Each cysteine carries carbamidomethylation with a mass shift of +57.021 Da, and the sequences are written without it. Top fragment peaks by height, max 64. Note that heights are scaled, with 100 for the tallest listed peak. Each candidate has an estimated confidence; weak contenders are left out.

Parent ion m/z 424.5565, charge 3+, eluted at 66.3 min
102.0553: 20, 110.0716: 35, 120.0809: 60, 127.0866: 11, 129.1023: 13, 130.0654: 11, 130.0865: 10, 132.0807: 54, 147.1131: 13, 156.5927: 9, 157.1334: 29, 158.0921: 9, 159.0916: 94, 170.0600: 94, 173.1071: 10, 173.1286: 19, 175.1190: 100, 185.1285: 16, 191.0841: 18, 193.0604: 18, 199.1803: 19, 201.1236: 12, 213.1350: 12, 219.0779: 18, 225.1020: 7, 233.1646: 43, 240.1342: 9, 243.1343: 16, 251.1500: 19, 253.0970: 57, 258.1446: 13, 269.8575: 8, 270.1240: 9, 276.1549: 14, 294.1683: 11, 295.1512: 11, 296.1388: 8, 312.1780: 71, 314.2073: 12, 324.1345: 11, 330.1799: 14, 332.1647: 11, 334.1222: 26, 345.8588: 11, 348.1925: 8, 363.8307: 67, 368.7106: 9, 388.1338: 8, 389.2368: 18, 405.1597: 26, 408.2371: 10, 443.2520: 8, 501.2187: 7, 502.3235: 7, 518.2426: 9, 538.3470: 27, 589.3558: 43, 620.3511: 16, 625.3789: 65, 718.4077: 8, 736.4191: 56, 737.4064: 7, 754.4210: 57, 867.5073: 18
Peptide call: WM[+15.9949]ALESILHR
Reliability: firm
Chemical formula: C57H90N16O15S
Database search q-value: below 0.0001
Observed mass: 1270.648 Da
Stretches of unproven order: W1-M2
Ions assigned:
102.0553	Imm-E
110.0716	Imm-H
156.5927	y2++
157.1334	internal AL-CO
158.0921	y1-NH3
159.0916	Imm-W
173.1286	internal SI-CO
175.1190	y1
185.1285	internal AL
191.0841	internal M[+15.9949]A-CO
201.1236	internal SI
213.1350	y3++
219.0779	internal M[+15.9949]A
243.1343	internal LE
251.1500	internal LH
270.1240	b2-CH4SO
294.1683	y2-H2O
295.1512	y2-NH3
312.1780	y2
314.2073	internal SIL
332.1647	internal M[+15.9949]AL
334.1222	b2
368.7106	y6-H2O++
405.1597	b3
408.2371	y3-NH3
443.2520	internal LESI
518.2426	b4
538.3470	y4
625.3789	y5
754.4210	y6
867.5073	y7

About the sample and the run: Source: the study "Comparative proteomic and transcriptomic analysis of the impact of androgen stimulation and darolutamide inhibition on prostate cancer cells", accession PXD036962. The sample under study is from Homo sapiens. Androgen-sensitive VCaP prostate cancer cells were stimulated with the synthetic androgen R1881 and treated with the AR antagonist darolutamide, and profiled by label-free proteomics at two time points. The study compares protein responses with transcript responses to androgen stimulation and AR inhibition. Recorded for this sample: strain: VCaP; material: prostate cancer cell line. The protein sample was treated with trypsin for digestion. Mass spectrometer: Q Exactive Plus. Fragmentation method: HCD.